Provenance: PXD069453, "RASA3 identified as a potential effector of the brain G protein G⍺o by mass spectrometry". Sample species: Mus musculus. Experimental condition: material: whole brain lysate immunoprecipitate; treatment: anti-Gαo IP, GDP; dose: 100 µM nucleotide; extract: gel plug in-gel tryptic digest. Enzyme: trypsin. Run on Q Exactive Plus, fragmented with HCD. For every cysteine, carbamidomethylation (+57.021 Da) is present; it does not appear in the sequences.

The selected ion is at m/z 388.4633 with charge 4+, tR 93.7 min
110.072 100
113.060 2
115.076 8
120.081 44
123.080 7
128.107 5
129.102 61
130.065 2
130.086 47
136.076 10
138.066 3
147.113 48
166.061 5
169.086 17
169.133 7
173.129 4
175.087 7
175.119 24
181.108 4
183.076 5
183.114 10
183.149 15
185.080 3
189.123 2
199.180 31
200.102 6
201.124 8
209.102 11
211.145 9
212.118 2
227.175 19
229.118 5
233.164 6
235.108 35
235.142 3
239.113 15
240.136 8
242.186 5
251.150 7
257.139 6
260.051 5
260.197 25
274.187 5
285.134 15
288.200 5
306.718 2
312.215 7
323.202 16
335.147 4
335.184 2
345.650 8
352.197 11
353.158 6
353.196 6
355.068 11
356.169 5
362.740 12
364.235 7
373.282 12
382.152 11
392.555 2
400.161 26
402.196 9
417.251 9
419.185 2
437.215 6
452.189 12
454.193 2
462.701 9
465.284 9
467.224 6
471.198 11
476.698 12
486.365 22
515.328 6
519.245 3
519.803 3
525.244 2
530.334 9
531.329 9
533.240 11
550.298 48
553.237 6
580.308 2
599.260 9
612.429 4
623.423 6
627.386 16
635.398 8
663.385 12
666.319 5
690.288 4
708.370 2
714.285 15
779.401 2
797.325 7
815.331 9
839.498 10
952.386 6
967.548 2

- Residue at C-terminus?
  Lysine, K.

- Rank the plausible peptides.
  {"LDFHAQDTHLILK": "99%"}

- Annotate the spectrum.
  [(147.113, "y(1)"), (260.197, "y(2)"), (373.282, "y(3)"), (486.365, "y(4)"), (623.423, "y(5)"), (312.215, "y(5)++"), (362.740, "y(6)++"), (839.498, "y(7)"), (967.548, "y(8)"), (519.803, "y(9)++"), (392.555, "y(10)+++"), (229.118, "b(2)"), (533.240, "b(9)++"), (129.102, "y(1)-H2O"), (130.086, "y(1)-NH3"), (242.186, "y(2)-H2O"), (201.124, "a(2)"), (352.197, "internal-THL"), (356.169, "internal-FHA"), (364.235, "internal-HLI"), (400.161, "internal-DFH"), (452.189, "internal-HAQD"), (465.284, "internal-THLI"), (467.224, "internal-DTHL"), (471.198, "internal-DFHA"), (110.072, "immonium H"), (120.081, "immonium F")]

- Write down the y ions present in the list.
  y1, y2, y3, y4, y5, y6, y7, y8, y9 and y10.